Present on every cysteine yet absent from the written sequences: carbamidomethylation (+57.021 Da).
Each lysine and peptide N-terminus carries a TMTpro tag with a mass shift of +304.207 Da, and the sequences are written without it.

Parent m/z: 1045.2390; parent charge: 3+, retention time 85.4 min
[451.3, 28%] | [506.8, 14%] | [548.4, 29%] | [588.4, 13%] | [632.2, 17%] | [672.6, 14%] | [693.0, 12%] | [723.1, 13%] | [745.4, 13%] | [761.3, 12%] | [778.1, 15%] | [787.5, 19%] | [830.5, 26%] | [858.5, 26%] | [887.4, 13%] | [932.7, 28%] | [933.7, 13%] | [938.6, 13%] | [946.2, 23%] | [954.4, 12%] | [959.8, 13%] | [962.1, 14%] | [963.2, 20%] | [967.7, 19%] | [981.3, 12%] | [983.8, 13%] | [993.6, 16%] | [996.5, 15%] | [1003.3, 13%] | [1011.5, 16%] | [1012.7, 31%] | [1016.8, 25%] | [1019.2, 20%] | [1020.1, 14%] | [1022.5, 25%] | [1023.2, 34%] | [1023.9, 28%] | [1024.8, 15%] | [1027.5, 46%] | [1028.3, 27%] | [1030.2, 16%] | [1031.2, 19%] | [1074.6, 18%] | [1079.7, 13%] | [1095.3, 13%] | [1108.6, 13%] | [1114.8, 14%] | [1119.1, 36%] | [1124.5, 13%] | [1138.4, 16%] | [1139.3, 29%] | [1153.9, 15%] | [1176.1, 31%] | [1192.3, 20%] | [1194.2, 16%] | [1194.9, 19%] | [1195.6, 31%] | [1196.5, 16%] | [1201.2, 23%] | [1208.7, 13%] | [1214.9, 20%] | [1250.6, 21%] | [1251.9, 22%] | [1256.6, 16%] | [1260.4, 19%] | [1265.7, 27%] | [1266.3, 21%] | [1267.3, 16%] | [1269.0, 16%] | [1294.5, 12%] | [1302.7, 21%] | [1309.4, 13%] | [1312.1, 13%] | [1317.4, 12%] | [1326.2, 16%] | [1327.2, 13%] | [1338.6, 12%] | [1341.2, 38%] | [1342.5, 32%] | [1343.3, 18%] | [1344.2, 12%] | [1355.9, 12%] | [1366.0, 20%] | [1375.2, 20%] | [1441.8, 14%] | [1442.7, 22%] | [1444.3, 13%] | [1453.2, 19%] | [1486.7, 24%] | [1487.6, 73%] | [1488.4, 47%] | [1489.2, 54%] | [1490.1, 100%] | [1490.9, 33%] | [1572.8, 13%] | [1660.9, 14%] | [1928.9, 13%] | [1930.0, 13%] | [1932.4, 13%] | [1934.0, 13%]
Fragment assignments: 1342.5 -> b19^2, 1012.7 -> y3, 1195.6 -> y15^2, 451.3 -> y1, 830.5 -> y9^2 or a6, 858.5 -> b6, 1251.9 -> y16^2, 1074.6 -> b8, 632.2 -> b4, 1256.6 -> y5, 1441.8 -> y7, 672.6 -> b10-H2O^2, 887.4 -> y10^2, 1572.8 -> y8, 745.4 -> b5, 693.0 -> y6^2
Candidate: GGNVLITDTWISMGQEDEKK
How sure: 99%
Alternatives: -
Mass error: +0.2 ppm
Bond coverage: 11 of 19
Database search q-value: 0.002
Neutral mass: 3132.695 Da
Order not shown by the fragments: G1-V4, T7-D8, T9-W10, I11-S12, E16-D17, E18-K19

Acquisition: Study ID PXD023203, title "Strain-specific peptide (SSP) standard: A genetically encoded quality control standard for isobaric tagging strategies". Organism of origin: Mus musculus. Sample details: material: liver; mixed channels: liver from 8 mouse strains (129S1/SvImJ, A/J, C57BL/6J, CAST/EiJ, NOD/ShiLtJ, NZO/HlLtJ, PWK/PhJ, WSB/EiJ). Protein cleavage by trypsin. Instrument used: Orbitrap Eclipse. Fragmentation used: CID. MS2 resolution: low (0.5 m/z tolerance).